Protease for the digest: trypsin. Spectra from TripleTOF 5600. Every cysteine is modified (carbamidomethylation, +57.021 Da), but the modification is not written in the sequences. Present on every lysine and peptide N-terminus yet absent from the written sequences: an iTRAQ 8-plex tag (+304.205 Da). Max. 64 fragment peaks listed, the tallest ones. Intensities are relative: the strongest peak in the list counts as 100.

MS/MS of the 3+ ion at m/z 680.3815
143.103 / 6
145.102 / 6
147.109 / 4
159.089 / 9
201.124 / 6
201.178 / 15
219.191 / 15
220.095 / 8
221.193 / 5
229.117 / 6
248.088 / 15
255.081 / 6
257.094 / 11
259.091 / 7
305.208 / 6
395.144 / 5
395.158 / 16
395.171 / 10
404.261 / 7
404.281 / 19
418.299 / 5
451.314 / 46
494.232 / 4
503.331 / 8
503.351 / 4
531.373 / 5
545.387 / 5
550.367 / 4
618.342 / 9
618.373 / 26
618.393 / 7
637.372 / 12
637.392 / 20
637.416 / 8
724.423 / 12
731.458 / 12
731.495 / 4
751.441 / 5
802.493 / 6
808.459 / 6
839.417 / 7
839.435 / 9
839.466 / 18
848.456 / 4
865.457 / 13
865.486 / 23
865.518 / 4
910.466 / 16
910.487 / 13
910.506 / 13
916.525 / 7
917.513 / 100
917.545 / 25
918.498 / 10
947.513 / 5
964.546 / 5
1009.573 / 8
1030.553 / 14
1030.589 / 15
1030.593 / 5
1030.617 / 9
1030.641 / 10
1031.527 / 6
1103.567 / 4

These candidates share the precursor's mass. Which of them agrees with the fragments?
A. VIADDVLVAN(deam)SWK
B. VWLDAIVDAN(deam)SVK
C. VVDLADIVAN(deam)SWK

Choose C, VVDLADIVAN(deam)SWK.

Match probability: 98%
Fragment assignments: 917.513 = b6, 451.314 = y1, 618.373 = b3, 637.392 = y2, 404.281 = b1, 839.466 = y4, 910.487 = y5, 731.458 = b4, 724.423 = y3, 1030.617 = b7, 159.089 = imm(W), 1009.573 = y6, 305.208 = cleaved tag, 201.124 = DL-CO internal, 229.117 = DL internal, 802.493 = b5, 503.351 = b2